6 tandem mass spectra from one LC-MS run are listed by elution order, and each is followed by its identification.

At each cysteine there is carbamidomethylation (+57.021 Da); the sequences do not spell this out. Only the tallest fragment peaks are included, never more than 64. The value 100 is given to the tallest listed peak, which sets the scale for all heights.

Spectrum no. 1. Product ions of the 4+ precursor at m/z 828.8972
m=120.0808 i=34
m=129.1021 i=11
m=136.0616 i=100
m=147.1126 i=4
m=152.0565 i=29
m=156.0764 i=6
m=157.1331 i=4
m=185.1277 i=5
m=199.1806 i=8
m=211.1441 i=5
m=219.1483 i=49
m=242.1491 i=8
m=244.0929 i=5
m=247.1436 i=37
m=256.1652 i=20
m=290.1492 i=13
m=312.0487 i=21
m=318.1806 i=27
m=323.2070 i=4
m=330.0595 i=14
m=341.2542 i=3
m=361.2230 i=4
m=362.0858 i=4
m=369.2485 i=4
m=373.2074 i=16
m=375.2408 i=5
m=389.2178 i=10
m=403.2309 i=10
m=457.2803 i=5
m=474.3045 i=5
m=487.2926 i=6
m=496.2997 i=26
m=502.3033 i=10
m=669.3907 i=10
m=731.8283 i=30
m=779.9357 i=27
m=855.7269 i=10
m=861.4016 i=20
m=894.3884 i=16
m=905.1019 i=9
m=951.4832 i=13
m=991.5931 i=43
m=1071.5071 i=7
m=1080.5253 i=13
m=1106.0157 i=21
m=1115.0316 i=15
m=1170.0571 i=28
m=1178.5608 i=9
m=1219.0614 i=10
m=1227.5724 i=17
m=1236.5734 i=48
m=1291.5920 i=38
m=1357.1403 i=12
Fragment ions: {"y1 +K": 147.1126, "y3 +PE": 373.2074, "y6 +PAK": 669.3907, "y9 +PPK": 991.5931, "y9²⁺": 496.2997, "y16²⁺": 951.4832, "y18²⁺ +EE": 1080.5253, "b2 +VF": 247.1436, "b3 +A": 318.1806, "b4 +A": 389.2178, "b5 +L": 502.3033, "y1-H2O": 129.1021, "y4-H2O²⁺": 242.1491, "y9-H2O²⁺": 487.2926, "y19-H3PO4²⁺": 1115.0316, "y21-H3PO4²⁺": 1236.5734, "y23-H3PO4²⁺": 1357.1403, "a2": 219.1483, "a4": 361.2230, "a5": 474.3045, "internal-AL-CO": 157.1331, "internal-AL": 185.1277, "internal-QD": 244.0929, "internal-AAL": 256.1652, "internal-FAA": 290.1492, "internal-PPK": 323.2070, "internal-AALI": 369.2485, "internal-FAAL": 403.2309, "immonium F": 120.0808}
Suggested sequence: VFAALIQDQS[+79.9663]EEEEEEEKHPPKPAKPEK
How sure: 90%
Competing matches: -
Modified residues: phosphorylation on S10
Mass error: -0.1 ppm
Backbone bonds with an ion: 10 of 27
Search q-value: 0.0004
Protein's organism: Homo sapiens
Cleavage: one end was not made by the enzyme
Order taken from the database: V1-F2, I6-S10, E13-H19, P20-K22, P23-K25, P26-E27

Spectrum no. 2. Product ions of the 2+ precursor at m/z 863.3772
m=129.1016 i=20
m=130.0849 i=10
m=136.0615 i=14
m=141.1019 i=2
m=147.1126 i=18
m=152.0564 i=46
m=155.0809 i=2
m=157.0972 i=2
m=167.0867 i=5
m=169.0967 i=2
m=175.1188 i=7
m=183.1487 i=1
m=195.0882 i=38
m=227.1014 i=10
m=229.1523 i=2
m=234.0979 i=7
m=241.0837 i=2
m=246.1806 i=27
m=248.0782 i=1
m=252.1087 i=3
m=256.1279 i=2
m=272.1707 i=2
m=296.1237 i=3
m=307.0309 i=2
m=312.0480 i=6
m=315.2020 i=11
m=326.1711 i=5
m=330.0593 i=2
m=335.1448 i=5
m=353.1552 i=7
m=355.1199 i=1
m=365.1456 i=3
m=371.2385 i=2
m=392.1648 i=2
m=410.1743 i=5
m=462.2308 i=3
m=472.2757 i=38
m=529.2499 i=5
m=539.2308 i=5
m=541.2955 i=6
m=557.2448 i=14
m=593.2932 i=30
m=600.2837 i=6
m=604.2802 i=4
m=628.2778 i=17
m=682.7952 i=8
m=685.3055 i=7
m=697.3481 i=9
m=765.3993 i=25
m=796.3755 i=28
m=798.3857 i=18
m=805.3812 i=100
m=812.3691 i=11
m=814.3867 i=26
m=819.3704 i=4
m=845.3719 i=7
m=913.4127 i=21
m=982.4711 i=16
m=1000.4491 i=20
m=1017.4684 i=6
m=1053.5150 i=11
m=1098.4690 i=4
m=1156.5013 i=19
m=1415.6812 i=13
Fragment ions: {"y1 +K": 147.1126, "y2 +V": 246.1806, "y4 +PE": 472.2757, "y10": 1098.4690, "b2 +HG": 195.0882, "b3 +G": 252.1087, "b4 +T": 353.1552, "b5 +G": 410.1743, "b6 +F": 557.2448, "b7 +A": 628.2778, "b8 +G": 685.3055, "b9 +I": 798.3857, "b10 +D": 913.4127, "b11 +S": 1000.4491, "y1-H2O": 129.1016, "y1-NH3": 130.0849, "y2-NH3": 229.1523, "y5-H3PO4": 541.2955, "b3-H2O": 234.0979, "b4-H2O": 335.1448, "b5-H2O": 392.1648, "b6-H2O": 539.2308, "b13-H3PO4": 1156.5013, "a6": 529.2499, "a7": 600.2837, "prec-H3PO4²⁺": 814.3867, "internal-PE": 227.1014, "internal-PEV": 326.1711}
Suggested sequence: HGGTGFAGIDSSS[+79.9663]PEVK
How sure: 95%
Competing matches: -
Modified residues: phosphorylation on S13
Mass error: -0.5 ppm
Backbone bonds with an ion: 13 of 16
Protein's organism: Homo sapiens
Cleavage: one end was not made by the enzyme
Order taken from the database: H1-G2, S12-S13, P14-E15

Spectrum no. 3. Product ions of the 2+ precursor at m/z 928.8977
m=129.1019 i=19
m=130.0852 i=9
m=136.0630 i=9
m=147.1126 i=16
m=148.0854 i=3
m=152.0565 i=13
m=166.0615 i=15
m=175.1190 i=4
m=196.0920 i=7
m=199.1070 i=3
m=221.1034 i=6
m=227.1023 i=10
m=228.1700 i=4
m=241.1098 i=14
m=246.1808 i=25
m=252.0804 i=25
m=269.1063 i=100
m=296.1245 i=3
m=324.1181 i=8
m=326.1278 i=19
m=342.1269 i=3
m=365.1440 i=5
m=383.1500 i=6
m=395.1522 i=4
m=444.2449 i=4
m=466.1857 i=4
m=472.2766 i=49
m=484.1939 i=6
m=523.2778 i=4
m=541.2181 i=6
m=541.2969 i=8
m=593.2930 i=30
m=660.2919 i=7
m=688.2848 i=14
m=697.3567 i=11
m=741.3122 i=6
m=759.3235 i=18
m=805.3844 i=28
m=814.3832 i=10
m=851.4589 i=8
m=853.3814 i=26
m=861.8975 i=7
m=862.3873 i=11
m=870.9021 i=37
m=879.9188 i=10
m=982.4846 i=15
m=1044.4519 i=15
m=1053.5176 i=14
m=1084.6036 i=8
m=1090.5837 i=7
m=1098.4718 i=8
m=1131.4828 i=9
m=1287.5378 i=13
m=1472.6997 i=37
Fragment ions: {"y1 +K": 147.1126, "y2 +V": 246.1808, "y4 +PE": 472.2766, "y10": 1098.4718, "b2 +MH": 269.1063, "b3 +G": 326.1278, "b4 +G": 383.1500, "b5 +T": 484.1939, "b6 +G": 541.2181, "b7 +F": 688.2848, "b8 +A": 759.3235, "b11 +GID": 1044.4519, "b12 +S": 1131.4828, "y1-H2O": 129.1019, "y1-NH3": 130.0852, "y2-H2O": 228.1700, "y5-H3PO4": 541.2969, "y17-H3PO4²⁺": 814.3832, "b5-H2O": 466.1857, "b8-H2O": 741.3122, "b14-H3PO4": 1287.5378, "a2": 241.1098, "a7": 660.2919, "internal-PE-CO": 199.1070, "internal-PE": 227.1023}
Suggested sequence: MHGGTGFAGIDSSS[+79.9663]PEVK
How sure: 95%
Competing matches: -
Modified residues: phosphorylation on S14
Mass error: -0.2 ppm
Backbone bonds with an ion: 12 of 17
Protein's organism: Homo sapiens
Cleavage: one end was not made by the enzyme
Order taken from the database: M1-H2, G9-D11, S13-S14, P15-E16

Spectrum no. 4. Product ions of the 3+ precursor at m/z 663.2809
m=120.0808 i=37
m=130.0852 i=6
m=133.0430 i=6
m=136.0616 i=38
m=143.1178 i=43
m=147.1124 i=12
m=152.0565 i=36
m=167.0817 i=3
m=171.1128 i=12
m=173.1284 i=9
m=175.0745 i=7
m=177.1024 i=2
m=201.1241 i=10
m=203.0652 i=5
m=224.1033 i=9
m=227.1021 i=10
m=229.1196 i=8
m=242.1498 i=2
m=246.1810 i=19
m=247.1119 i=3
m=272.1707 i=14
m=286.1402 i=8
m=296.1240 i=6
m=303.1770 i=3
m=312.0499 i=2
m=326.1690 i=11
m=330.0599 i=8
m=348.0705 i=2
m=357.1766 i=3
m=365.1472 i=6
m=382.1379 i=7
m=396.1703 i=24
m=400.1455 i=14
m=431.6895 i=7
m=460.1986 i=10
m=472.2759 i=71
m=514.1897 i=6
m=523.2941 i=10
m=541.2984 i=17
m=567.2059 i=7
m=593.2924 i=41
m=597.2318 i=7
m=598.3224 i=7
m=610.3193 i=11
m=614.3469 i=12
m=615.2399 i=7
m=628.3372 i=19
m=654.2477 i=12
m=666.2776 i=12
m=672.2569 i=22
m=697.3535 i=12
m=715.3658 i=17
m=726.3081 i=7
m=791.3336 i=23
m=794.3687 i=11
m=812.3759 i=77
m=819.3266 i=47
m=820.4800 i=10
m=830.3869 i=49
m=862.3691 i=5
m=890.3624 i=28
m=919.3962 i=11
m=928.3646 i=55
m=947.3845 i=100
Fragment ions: {"y1 +K": 147.1124, "y2 +V": 246.1810, "y4 +PE": 472.2759, "y6 +SS[+79.9663]": 726.3081, "y8 +DS": 928.3646, "b3 +MMH": 400.1455, "b5 +GG": 514.1897, "b6 +T": 615.2399, "b7 +G": 672.2569, "b8 +F": 819.3266, "b9 +A": 890.3624, "b10 +G": 947.3845, "y1-NH3": 130.0852, "y5-H3PO4": 541.2984, "y7-H3PO4": 715.3658, "y8-H3PO4": 830.3869, "b3-H2O": 382.1379, "b6-H2O": 597.2318, "b7-H2O": 654.2477, "b14-H2O²⁺": 666.2776, "a8": 791.3336, "a9": 862.3691, "a10": 919.3962, "internal-GI-CO": 143.1178, "internal-GI": 171.1128, "internal-ID-CO": 201.1241, "internal-DS": 203.0652, "internal-PE": 227.1021, "internal-ID": 229.1196, "internal-AGI": 242.1498, "internal-GID": 286.1402, "internal-PEV": 326.1690, "internal-AGID": 357.1766, "immonium F": 120.0808}
Suggested sequence: MMHGGTGFAGIDSSS[+79.9663]PEVK
How sure: 85%
Competing matches: MMHGGTGFAGIDSS[+79.9663]SPEVK (prob. 10%)
Modified residues: phosphorylation on S15
Mass error: -0.4 ppm
Backbone bonds with an ion: 12 of 18
Protein's organism: Homo sapiens
Cleavage: one end was not made by the enzyme
Order taken from the database: M1-H3, D12-S13, S14-S15, P16-E17

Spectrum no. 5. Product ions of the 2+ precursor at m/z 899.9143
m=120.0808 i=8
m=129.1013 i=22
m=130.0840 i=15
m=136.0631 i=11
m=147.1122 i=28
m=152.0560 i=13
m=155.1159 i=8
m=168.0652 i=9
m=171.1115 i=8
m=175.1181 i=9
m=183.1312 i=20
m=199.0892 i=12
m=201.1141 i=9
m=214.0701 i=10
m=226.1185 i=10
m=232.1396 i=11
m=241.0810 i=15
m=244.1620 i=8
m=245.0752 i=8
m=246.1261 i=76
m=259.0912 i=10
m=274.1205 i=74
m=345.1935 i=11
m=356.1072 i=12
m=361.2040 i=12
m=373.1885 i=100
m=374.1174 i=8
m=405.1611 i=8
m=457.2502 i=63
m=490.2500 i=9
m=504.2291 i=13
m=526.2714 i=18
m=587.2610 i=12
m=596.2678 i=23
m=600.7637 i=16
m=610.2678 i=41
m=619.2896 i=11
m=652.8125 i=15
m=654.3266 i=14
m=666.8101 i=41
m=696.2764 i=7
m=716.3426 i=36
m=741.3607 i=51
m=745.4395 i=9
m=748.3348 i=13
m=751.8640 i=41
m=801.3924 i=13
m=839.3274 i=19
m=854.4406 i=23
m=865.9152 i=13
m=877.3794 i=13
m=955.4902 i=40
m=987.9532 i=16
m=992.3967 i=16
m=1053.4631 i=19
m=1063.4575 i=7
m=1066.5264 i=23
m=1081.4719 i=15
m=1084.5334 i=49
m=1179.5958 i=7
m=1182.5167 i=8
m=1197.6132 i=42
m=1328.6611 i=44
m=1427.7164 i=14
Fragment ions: {"y1 +R": 175.1181, "y2 +G": 232.1396, "y4 +PQ": 457.2502, "y9": 1053.4631, "y10 +E": 1182.5167, "b2 +CL": 274.1205, "b3 +V": 373.1885, "b4 +M": 504.2291, "y5-H3PO4": 526.2714, "y6-H3PO4": 654.3266, "y7-H3PO4": 741.3607, "y8-H3PO4": 854.4406, "y9-H3PO4": 955.4902, "y10-H3PO4": 1084.5334, "y11-H3PO4": 1197.6132, "y12-H3PO4": 1328.6611, "y13-H3PO4": 1427.7164, "a2": 246.1261, "a3": 345.1935, "internal-PQ": 226.1185}
Suggested sequence: CLVMLETLSQS[+79.9663]PQGR
How sure: 99%
Competing matches: -
Modified residues: phosphorylation on S11
Mass error: -0.8 ppm
Backbone bonds with an ion: 8 of 14
Protein's organism: Homo sapiens
Cleavage: one end was not made by the enzyme
Order taken from the database: C1-L2, T7-S11, P12-Q13

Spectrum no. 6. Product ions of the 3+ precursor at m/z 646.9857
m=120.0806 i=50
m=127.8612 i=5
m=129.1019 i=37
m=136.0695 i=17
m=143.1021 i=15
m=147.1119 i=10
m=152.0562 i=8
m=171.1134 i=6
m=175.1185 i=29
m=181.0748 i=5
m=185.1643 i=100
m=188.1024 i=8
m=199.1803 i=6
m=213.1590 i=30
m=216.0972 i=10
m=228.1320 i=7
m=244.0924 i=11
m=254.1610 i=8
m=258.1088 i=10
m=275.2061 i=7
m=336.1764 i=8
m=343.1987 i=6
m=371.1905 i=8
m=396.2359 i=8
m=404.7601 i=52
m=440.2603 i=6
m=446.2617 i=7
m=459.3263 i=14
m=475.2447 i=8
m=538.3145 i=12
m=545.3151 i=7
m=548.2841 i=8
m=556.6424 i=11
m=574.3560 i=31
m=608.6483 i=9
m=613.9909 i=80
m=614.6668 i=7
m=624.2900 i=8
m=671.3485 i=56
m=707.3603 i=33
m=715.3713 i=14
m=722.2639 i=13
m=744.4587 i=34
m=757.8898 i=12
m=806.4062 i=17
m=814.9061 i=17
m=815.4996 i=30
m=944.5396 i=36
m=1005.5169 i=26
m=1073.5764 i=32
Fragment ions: {"y1 +K": 147.1119, "y2 +K": 275.2061, "y4 +AL": 459.3263, "y5 +D": 574.3560, "y7 +VA": 744.4587, "y8 +A": 815.4996, "y9 +E": 944.5396, "y10 +E": 1073.5764, "b2 +VL": 213.1590, "y1-H2O": 129.1019, "y14-H3PO4²⁺": 707.3603, "y15-H3PO4²⁺": 757.8898, "y16-H3PO4²⁺": 814.9061, "a2": 185.1643, "internal-ADA": 258.1088, "internal-EAVA": 371.1905}
Suggested sequence: VLNTGS[+79.9663]DVEEAVADALKK
How sure: 95%
Competing matches: VLNT[+79.9663]GSDVEEAVADALKK (prob. 5%)
Modified residues: phosphorylation on S6
Mass error: +0.3 ppm
Backbone bonds with an ion: 9 of 17
Protein's organism: Homo sapiens
Order taken from the database: V1-L2, N3-V8, V12-A13, A15-L16

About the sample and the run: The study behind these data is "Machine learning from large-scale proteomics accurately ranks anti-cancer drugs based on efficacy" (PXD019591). In terms of species, the sample is from Homo sapiens. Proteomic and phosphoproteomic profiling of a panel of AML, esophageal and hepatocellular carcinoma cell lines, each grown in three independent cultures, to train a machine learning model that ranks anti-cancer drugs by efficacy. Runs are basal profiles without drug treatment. Sample conditions: material: cancer cell line. Digest: trypsin. MS instrument: Q Exactive Plus.